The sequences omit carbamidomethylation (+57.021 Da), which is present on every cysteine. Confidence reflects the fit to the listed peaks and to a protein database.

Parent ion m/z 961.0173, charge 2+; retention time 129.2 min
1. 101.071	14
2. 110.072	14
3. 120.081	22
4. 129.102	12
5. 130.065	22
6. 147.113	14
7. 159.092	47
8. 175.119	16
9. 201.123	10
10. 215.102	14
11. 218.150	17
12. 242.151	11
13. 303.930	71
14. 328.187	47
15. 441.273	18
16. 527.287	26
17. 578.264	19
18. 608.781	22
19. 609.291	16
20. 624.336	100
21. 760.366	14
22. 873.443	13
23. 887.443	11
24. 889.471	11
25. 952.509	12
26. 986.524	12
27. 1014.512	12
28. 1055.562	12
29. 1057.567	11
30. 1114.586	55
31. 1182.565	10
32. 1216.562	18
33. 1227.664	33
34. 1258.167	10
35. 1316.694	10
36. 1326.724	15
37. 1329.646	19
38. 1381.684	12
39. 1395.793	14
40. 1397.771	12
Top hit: QTFFAVIGALLQSSGPER (high)
Monoisotopic mass: 1920.0105 Da; Bond coverage: 9 of 17; Source protein: Large ribosomal subunit protein mL44 (Mrpl44, Q9CY73); Protein positions: 193-210; Taxon: Mus musculus; Neutral mass: 1920.020 Da; Order not fixed by the main ion series: Q1-F4, Q12-E17
Annotation:
  101.071 a1
  120.081 immonium F
  175.119 y1
  242.151 int IGA
  578.264 b5-NH3
  760.366 y7
  873.443 y8
  952.509 prec-NH3(2+)
  986.524 y9
  1057.567 y10
  1114.586 y11
  1227.664 y12
  1326.724 y13
  1397.771 y14

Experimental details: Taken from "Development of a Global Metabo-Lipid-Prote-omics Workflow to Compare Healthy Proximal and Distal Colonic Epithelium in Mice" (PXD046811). Source organism: Mus musculus. Protease: trypsin. The fragmentation method was HCD, and the measurements were made on Q Exactive HF-X.